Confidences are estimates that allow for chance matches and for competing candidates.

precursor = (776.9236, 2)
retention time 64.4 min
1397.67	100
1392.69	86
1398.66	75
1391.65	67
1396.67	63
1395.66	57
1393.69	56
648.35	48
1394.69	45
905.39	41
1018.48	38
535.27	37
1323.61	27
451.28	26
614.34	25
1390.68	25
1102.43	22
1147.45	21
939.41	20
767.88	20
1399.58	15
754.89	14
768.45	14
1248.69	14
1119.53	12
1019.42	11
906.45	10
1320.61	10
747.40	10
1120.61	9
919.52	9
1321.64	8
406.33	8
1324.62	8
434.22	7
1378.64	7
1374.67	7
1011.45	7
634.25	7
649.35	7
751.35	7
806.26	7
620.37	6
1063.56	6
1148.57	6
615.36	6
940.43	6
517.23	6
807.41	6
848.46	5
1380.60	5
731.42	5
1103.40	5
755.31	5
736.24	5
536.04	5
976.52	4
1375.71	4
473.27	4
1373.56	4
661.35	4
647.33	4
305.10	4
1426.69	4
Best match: (+304.21)-TEIMC(+57.02)YK(+304.21), probability 95%
Mods: a TMTpro tag on the N-terminus, carbamidomethylation on C5 and a TMTpro tag on K7
Formula: C56[13C]14H115N11[15N]4O19S2
Measured neutral mass: 1551.833 Da
Peptide ends: one end was not made by the enzyme
What each peak is: 451.28 (y1), 614.34 (y2), 905.39 (y4), 1018.48 (y5), 1147.45 (y6), 406.33 (b1), 535.27 (b2), 648.35 (b3), 939.41 (b5), 1102.43 (b6), 434.22 (y1-NH3), 517.23 (b2-H2O), 620.37 (a3), 751.35 (a4), 767.88 (p-H2O^2), 615.36 (y2 isotope), 649.35 (b3 isotope), 906.45 (y4 isotope), 940.43 (b5 isotope), 1019.42 (y5 isotope), 1103.40 (b6 isotope), 1148.57 (y6 isotope)

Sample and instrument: Taxonomy: Macaca mulatta. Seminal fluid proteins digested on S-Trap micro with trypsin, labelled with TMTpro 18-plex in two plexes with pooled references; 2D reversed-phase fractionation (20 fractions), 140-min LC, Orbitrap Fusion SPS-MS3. Experimental condition: run type: fraction series; material: seminal fluid; mixed conditions: pre-THC, moderate THC, heavy THC and post-discontinuation samples plus pooled reference. The digesting enzyme was trypsin. Acquisition was done on Orbitrap Fusion. Low-resolution MS/MS; allow 0.5 m/z on fragment masses.